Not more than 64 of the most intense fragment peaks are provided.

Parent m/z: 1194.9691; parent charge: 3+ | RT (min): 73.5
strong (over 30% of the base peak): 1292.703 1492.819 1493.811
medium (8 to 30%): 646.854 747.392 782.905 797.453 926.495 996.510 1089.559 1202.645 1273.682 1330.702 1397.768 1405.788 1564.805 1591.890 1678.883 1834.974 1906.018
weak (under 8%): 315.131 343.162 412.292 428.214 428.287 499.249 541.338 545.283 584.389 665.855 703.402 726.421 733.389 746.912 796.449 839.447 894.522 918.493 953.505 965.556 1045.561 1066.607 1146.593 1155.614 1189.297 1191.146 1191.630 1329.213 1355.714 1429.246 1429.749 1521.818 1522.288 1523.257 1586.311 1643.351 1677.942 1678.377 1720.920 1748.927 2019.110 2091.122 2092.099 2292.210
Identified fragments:
428.287 y4
584.389 y5
894.522 y7
965.556 y8
1066.607 y9
1292.703 y11
646.854 y11++
1405.788 y12
703.402 y12++
1492.819 y13
746.912 y13++
1591.890 y14
796.449 y14++
1720.920 y15
1834.974 y16
1906.018 y17
953.505 y17++
2019.110 y18
1045.561 y19++
1155.614 y21++
1191.146 y22++
1329.213 y24++
1429.246 y26++
1586.311 y29++
1678.377 y31++
412.292 b4
541.338 b5
726.421 b7
797.453 b8
926.495 b9
1089.559 b10
545.283 b10++
1202.645 b11
1273.682 b12
1330.702 b13
665.855 b13++
747.392 b14++
1564.805 b15
782.905 b15++
839.447 b16++
1748.927 b17
996.510 b19++
2292.210 y21-H2O
1189.297 precursor-NH3+++
315.131 ENA internal
343.162 NEV internal
428.214 AIEN internal
1191.630 y22++ M+1
1429.749 y26++ M+1
1493.811 y13 M+1
1678.883 y31++ M+1
Peptide call: KVAIENAAEYIAGYALANEVSLPETAFYRPAIK
ID confidence: 99%
Formula: C165H256N40O49; Calculated mass: 3581.8770 Da; Error: +2.4 ppm; Bonds covered: 24 of 32; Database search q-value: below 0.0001; From protein: 2-hydroxyhepta-2,4-diene-1,7-dioate isomerase (GPY51_03490, A0A6L9JFZ4); Taxon: Photorhabdus laumondii; Neutral mass: 3581.885 Da; Stretches of unproven order: K1-V2, A3-I4, N6-A7, P23-E24, F27-Y28, P30-K33

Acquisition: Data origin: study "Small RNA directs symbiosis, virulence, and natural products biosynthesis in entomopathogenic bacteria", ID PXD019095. Origin (species): Photorhabdus laumondii. Digestion of the proteins employed trypsin. The experiment used Q Exactive as its mass spectrometer.